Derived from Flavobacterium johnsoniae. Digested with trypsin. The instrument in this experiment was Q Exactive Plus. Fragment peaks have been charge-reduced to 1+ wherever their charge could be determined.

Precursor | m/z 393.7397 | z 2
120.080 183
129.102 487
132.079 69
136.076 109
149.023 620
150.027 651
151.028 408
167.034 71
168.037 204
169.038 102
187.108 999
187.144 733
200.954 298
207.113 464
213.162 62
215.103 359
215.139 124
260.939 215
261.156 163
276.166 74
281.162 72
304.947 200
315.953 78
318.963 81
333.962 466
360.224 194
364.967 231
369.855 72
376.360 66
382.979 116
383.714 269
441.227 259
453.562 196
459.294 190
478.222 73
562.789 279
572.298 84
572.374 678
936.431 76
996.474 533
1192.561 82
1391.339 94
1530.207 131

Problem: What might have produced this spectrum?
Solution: DVIVVNK
Certainty: 98%

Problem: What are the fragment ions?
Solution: a2 = 187.108, y5 = 572.374, y1-H2O = 129.102, b2 = 215.103, y3 = 360.224, y4 = 459.294, y2 = 261.156

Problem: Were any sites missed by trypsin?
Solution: No.